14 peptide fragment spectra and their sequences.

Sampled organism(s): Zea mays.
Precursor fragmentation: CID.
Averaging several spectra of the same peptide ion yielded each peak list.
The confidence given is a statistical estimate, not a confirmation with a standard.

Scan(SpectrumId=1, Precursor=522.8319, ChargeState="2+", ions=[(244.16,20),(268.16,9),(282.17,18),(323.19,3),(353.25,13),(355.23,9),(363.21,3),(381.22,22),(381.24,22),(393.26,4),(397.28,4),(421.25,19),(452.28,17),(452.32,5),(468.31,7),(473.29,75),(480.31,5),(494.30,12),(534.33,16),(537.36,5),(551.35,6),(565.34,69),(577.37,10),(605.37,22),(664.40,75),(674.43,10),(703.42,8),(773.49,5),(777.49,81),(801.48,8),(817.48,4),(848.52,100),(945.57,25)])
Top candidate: VPALVAIHPK, confident, 99%
Modified residues: none
Elemental formula: C50H85N13O11
Intensity explained: 87%
Fragment matches: 244.16 y2 | 268.16 b3 | 282.17 int PAL | 353.25 a4 | 355.23 int ALVA | 363.21 y3-H2O | 381.22 y3 | 381.24 b4 | 397.28 int LVAI | 421.25 int VAIH | 452.28 int PALVA | 452.32 a5 | 473.29 y9^2 | 480.31 b5 | 494.30 y4 | 551.35 b6 | 565.34 y5 | 664.40 y6 | 773.49 a8 | 777.49 y7 | 801.48 b8 | 848.52 y8 | 945.57 y9

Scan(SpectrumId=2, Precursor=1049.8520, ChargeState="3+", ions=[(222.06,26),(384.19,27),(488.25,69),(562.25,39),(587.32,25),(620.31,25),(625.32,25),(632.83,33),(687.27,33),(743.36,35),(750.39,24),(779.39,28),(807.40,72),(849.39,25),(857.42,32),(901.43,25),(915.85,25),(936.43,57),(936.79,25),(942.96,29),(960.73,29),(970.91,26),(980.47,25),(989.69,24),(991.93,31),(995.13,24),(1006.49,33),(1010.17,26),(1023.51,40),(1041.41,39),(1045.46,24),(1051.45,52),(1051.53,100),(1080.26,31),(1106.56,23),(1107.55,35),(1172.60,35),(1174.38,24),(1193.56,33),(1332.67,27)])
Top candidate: WDQLSLSAAMGPAAEELLASGLEGYVNQAR, fairly confident, 90%
Modified residues: none
Elemental formula: C137H215N37O46S
Intensity explained: 29%
Fragment matches: 488.25 y4 | 587.32 y5 | 632.83 y12^2 | 743.36 b6 | 750.39 y6 | 807.40 y7 | 901.43 b8 | 936.43 y8 | 1106.56 y10 | 1193.56 y11

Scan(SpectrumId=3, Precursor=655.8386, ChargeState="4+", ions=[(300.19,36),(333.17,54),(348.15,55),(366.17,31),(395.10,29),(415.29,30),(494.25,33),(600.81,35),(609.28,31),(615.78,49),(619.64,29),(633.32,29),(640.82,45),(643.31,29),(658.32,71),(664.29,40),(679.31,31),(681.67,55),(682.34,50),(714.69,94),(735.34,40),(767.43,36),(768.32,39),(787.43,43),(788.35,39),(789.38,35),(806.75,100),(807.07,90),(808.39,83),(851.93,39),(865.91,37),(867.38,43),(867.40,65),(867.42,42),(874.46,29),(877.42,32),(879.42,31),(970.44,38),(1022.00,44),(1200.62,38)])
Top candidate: TTYIVALKDC(+57.02)PGTHEFLLLDEGK, fairly confident, 90%
Modified residues: carbamidomethylation on C10
Elemental formula: C118H186N28O37S
Intensity explained: 42%
Fragment matches: 333.17 y3 | 348.15 b3-H2O | 366.17 b3 | 600.81 y10^2 | 681.67 y18^3 | 714.69 y19^3 | 787.43 y7 | 806.75 y21^3 | 807.07 y21^3 iso1 | 808.39 y14^2 | 865.91 y15^2 | 1022.00 y18^2 | 1200.62 y10

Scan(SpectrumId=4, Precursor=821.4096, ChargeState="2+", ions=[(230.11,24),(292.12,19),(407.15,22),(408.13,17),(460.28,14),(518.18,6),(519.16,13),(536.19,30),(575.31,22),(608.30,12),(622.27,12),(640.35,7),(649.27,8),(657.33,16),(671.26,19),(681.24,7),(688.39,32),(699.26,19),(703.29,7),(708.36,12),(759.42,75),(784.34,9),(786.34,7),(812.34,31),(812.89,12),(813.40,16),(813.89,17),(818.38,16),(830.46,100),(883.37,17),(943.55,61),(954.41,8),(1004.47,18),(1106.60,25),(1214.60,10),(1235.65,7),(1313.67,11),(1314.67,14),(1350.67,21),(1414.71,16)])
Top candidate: YQDEYLAALDTAIR, confident, 99%
Modified residues: none
Elemental formula: C73H112N18O25
Intensity explained: 77%
Protein's organism: Zea mays
Fragment matches: 292.12 b2 | 407.15 b3 | 408.13 int DEY | 460.28 y4 | 518.18 b4-H2O | 519.16 b4-NH3 | 536.19 b4 | 575.31 y5 | 671.26 a5 | 681.24 b5-H2O | 688.39 y6 | 699.26 b5 | 759.42 y7 | 784.34 a6 | 812.34 b6 | 812.89 p-NH3^2 | 813.40 p-NH3^2 iso1 | 813.89 p-NH3^2 iso2 | 830.46 y8 | 883.37 b7 | 943.55 y9 | 954.41 b8 | 1106.60 y10 | 1235.65 y11 | 1350.67 y12

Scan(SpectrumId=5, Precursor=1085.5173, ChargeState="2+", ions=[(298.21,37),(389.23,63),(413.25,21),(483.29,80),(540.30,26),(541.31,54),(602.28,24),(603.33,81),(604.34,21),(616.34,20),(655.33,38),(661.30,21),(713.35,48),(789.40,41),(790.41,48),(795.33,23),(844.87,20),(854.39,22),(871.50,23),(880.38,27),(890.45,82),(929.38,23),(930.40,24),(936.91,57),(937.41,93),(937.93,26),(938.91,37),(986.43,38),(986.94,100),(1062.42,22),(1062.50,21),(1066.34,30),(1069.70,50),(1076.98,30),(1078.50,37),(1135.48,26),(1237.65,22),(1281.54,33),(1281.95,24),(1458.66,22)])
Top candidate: VVVNAGN(+0.98)GC(+57.02)GGFFTWDVLEK, confident, 98%
Modified residues: deamidation on N7 and carbamidomethylation on C9
Elemental formula: C98H144N24O30S
Intensity explained: 51%
Fragment matches: 298.21 b3 | 389.23 y3 | 483.29 b5 | 540.30 b6 | 603.33 y5 | 604.34 y5 iso1 | 655.33 b7 | 789.40 y6 | 854.39 b9-H2O | 890.45 y7 | 929.38 b10 | 930.40 b10 iso1 | 936.91 y17^2 | 937.41 y17^2 iso1 | 986.43 b11 | 1076.98 p-NH3^2 | 1458.66 y12

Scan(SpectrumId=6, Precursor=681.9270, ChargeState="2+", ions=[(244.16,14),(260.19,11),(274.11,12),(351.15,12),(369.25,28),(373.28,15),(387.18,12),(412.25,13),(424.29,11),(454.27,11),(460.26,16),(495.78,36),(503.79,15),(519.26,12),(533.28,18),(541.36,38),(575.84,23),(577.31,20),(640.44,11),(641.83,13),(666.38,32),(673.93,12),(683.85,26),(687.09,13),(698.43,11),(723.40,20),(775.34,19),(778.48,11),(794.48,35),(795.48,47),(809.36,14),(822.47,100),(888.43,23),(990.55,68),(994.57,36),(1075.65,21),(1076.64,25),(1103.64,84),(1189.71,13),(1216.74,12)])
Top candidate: VLRPAEGVPALLK, confident, 99%
Modified residues: none
Elemental formula: C63H111N17O16
Intensity explained: 58%
Fragment matches: 369.25 b3 | 460.26 b9^2 | 495.78 b10^2 | 541.36 y5 | 575.84 y11^2 | 666.38 b6 | 723.40 b7 | 794.48 a8 | 822.47 b8 | 990.55 b10 | 994.57 y10 | 1075.65 a11 | 1076.64 a11 iso1 | 1103.64 b11

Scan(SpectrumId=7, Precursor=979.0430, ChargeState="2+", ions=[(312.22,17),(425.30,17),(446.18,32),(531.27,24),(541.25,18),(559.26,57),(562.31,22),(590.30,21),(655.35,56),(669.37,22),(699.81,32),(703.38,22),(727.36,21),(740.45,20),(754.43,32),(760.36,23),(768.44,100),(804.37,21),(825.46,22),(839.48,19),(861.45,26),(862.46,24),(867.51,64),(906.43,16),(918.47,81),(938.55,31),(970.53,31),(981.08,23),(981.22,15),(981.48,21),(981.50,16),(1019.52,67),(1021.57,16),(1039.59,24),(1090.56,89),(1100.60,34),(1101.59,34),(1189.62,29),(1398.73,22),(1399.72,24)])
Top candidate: VLVIDDLVATGGTLC(+57.02)AAIR, confident, 99%
Modified residues: carbamidomethylation on C15
Elemental formula: C85H149N23O27S
Intensity explained: 58%
Fragment matches: 312.22 b3 | 590.30 y5 | 655.35 b6 | 703.38 y6 | 740.45 a7 | 768.44 b7 | 861.45 y8 | 862.46 y8 iso1 | 867.51 b8 | 918.47 y9 | 938.55 b9 | 970.53 p-NH3^2 | 1019.52 y10 | 1021.57 b10-H2O | 1039.59 b10 | 1090.56 y11 | 1189.62 y12 | 1399.72 y14-H2O

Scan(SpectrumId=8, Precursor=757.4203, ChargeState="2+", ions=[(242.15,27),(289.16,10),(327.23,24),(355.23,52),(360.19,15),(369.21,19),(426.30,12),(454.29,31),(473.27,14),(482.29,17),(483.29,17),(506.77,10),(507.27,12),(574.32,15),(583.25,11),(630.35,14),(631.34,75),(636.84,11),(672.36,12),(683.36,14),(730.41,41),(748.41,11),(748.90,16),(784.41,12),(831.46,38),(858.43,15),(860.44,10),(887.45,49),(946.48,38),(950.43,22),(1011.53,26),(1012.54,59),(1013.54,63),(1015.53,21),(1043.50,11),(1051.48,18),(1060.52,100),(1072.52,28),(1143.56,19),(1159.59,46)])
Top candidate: VAALVNDTVGTLAGGR, confident, 99%
Modified residues: none
Elemental formula: C64H112N20O22
Intensity explained: 59%
Fragment matches: 242.15 b3 | 289.16 y3 | 327.23 a4 | 355.23 b4 | 360.19 y4 | 426.30 a5 | 454.29 b5 | 473.27 y5 | 574.32 y6 | 631.34 y7 | 636.84 y13^2 | 672.36 y14^2 | 683.36 b7 | 730.41 y8 | 748.41 p-H2O^2 | 748.90 p-NH3^2 | 784.41 b8 | 831.46 y9 | 946.48 y10 | 1043.50 y11-NH3 | 1060.52 y11 | 1159.59 y12

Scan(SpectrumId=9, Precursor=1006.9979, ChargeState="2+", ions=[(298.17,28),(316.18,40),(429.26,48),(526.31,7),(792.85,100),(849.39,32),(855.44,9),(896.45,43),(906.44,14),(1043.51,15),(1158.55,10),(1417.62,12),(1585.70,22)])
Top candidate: TTILPAEEDFPAIM(+15.99)SSFK, fairly confident, 90%
Modified residues: oxidation on M14
Elemental formula: C91H141N19O30S
Intensity explained: 87%
Fragment matches: 298.17 b3-H2O | 316.18 b3 | 429.26 b4 | 526.31 b5 | 792.85 y14^2 | 849.39 y15^2 | 855.44 b8 | 896.45 y8 | 1043.51 y9 | 1158.55 y10

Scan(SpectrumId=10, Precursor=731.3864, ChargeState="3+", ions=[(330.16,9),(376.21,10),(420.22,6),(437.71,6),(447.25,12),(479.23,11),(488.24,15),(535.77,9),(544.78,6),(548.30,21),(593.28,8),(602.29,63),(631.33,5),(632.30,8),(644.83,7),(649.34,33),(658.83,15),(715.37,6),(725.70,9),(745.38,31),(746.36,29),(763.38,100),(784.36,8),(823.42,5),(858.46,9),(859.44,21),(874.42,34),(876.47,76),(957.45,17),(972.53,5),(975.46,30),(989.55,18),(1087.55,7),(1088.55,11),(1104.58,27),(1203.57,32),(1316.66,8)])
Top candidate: YGAKPDIETLDILNTTATQK, confident, 99%
Modified residues: none
Elemental formula: C96H158N24O34
Intensity explained: 97%
Fragment matches: 330.16 int TLD | 376.21 y3 | 420.22 b4 | 437.71 b8^2 | 447.25 y4 | 479.23 b9-H2O^2 | 488.24 b9^2 | 535.77 b10-H2O^2 | 544.78 b10^2 | 548.30 y5 | 593.28 b11-H2O^2 | 602.29 b11^2 | 631.33 y6-H2O | 632.30 b6 | 649.34 y6 | 658.83 b12^2 | 715.37 b13^2 | 725.70 p-NH3^3 | 745.38 b7 | 746.36 y7-NH3 | 763.38 y7 | 858.46 y8-H2O | 859.44 y8-NH3 | 874.42 b8 | 876.47 y8 | 957.45 b9-H2O | 972.53 y9-NH3 | 975.46 b9 | 989.55 y9 | 1087.55 y10-NH3 | 1088.55 b10 | 1104.58 y10 | 1203.57 b11 | 1316.66 b12

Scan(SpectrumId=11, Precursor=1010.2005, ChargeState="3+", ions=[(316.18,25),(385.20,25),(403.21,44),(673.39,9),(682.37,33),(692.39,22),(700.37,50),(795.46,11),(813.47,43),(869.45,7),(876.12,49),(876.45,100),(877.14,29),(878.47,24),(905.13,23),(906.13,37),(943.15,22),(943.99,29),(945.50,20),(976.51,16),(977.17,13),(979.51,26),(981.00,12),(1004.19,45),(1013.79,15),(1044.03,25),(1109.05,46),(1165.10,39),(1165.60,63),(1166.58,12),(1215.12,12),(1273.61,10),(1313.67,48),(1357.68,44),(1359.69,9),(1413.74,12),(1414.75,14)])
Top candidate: TTISPTVLEEAMN(+0.98)GTVTVRPLPVGTSATGK, fairly confident, 90%
Modified residues: deamidation on N13
Elemental formula: C130H222N34O46S
Intensity explained: 58%
Fragment matches: 316.18 b3 | 385.20 b4-H2O | 403.21 b4 | 682.37 b7-H2O | 692.39 y14^2 | 700.37 b7 | 795.46 b8-H2O | 813.47 b8 | 869.45 y18-H2O^2 | 878.47 y18^2 | 905.13 y27^3 | 943.99 y19^2 | 976.51 y29^3 | 979.51 y20^2 | 1004.19 p-H2O^3 | 1044.03 y21^2 | 1165.10 y23^2 | 1165.60 y23^2 iso1 | 1273.61 b12 | 1313.67 y26^2 | 1413.74 y28^2

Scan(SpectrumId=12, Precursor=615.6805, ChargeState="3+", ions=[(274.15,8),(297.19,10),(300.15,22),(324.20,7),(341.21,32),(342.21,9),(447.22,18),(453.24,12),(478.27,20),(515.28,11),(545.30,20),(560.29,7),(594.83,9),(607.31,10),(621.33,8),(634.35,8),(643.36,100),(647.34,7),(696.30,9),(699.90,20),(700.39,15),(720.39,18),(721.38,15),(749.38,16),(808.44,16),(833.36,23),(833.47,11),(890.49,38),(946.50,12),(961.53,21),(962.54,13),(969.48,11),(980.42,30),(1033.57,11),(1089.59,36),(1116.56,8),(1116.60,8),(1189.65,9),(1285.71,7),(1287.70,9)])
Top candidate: VAEFIPVGAAGLLEHPPK, confident, 99%
Modified residues: none
Elemental formula: C87H137N21O23
Intensity explained: 65%
Fragment matches: 300.15 b3 | 341.21 y3 | 342.21 y3 iso1 | 447.22 b4 | 453.24 int PVGAAG | 478.27 y4 | 545.30 y11^2 | 594.83 y12^2 | 607.31 y5 | 634.35 y13-H2O^2 | 643.36 y13^2 | 699.90 y14^2 | 700.39 y14^2 iso1 | 720.39 y6 | 833.47 y7 | 890.49 y8 | 961.53 y9 | 962.54 y9 iso1 | 1089.59 y11 | 1285.71 y13

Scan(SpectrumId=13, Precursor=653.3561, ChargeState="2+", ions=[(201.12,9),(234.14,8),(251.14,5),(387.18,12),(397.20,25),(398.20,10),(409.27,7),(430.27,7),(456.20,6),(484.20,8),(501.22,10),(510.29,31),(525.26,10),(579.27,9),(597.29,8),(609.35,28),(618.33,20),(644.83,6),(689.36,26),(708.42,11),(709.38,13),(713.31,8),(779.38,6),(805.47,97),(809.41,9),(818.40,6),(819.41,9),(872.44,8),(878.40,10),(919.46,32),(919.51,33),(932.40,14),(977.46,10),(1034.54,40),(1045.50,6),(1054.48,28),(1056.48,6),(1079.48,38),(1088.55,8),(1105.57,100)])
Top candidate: TVADNPVVIYSK, confident, 99%
Modified residues: none
Elemental formula: C59H96N14O19
Intensity explained: 61%
Fragment matches: 201.12 b2 | 234.14 y2 | 387.18 b4 | 397.20 y3 | 398.20 y3 iso1 | 409.27 int PVVI | 484.20 b5-NH3 | 501.22 b5 | 510.29 y4 | 609.35 y5 | 644.83 p-NH3^2 | 708.42 y6 | 779.38 b8-NH3 | 805.47 y7 | 919.51 y8 | 1034.54 y9 | 1088.55 y10-NH3 | 1105.57 y10

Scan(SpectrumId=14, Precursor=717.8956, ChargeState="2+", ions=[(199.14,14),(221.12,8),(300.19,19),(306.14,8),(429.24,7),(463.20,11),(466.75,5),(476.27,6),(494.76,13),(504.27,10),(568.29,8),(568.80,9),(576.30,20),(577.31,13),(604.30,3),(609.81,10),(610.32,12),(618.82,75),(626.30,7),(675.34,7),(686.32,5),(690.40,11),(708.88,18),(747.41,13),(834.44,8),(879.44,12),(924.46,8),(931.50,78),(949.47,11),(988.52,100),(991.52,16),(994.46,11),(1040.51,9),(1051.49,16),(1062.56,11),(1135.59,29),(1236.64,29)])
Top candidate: VVTFGPSGLTTEVK, confident, 99%
Modified residues: none
Elemental formula: C65H107N15O21
Intensity explained: 76%
Fragment matches: 199.14 b2 | 300.19 b3 | 306.14 int TFG | 429.24 b4-H2O | 476.27 y4 | 494.76 y10^2 | 504.27 b5 | 568.29 y11^2 | 568.80 y11^2 iso1 | 577.31 y5 | 609.81 y12-H2O^2 | 610.32 y12-NH3^2 | 618.82 y12^2 | 690.40 y6 | 708.88 p-H2O^2 | 747.41 y7 | 834.44 y8 | 931.50 y9 | 988.52 y10 | 1135.59 y11 | 1236.64 y12